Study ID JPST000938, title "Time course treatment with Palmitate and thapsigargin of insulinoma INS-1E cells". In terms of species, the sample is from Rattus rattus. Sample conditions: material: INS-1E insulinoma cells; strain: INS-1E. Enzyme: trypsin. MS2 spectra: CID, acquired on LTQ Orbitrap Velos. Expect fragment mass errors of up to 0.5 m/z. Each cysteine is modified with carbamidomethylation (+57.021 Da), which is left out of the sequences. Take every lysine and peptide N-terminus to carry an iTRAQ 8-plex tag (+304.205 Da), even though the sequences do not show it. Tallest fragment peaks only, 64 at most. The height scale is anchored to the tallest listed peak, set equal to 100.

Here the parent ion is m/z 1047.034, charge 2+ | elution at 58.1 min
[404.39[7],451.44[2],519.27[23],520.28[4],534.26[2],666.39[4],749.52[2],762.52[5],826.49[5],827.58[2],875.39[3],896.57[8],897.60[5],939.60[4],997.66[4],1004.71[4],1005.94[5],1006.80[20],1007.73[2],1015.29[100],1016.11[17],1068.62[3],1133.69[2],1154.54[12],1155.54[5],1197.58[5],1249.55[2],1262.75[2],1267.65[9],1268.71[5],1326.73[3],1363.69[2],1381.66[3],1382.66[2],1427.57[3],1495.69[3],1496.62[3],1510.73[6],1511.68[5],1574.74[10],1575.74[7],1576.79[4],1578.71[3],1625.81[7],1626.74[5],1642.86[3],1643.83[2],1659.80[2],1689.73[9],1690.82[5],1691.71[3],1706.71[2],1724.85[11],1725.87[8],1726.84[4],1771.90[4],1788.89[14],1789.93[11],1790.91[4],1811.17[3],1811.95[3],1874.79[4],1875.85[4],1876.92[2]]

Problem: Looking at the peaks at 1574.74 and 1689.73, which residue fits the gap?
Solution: The difference is 114.99, which corresponds to aspartate (D), residue mass 115.03.

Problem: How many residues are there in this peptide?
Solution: Residue count: 12.

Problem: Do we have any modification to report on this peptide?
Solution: Yes. Modification entry: oxidation on M11.

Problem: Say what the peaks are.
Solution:
b1: 404.39
y1: 451.44
b2: 519.27
b2 isotope: 520.28
b3: 666.39
b4-H2O: 749.52
y4: 826.49
y4 isotope: 827.58
b5: 896.57
b5 isotope: 897.60
y5: 939.60
y6: 1068.62
b7: 1154.54
b7 isotope: 1155.54
y7: 1197.58
b8-H2O: 1249.55
b8: 1267.65
b8 isotope: 1268.71
y8: 1326.73
b9-H2O: 1363.69
b9: 1381.66
b9 isotope: 1382.66
y9: 1427.57
b10: 1495.69
b10 isotope: 1496.62
y10: 1574.74
y10 isotope: 1575.74
b11-NH3: 1625.81
b11-NH3 isotope: 1626.74
b11: 1642.86
b11 isotope: 1643.83
y11: 1689.73
y11 isotope: 1690.82

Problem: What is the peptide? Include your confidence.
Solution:
1. VDFTEEEINNM[Oxidation]K | 99%

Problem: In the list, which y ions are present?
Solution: y1, y4, y5, y6, y7, y8, y9, y10 and y11.

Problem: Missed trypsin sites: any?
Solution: Count: 0.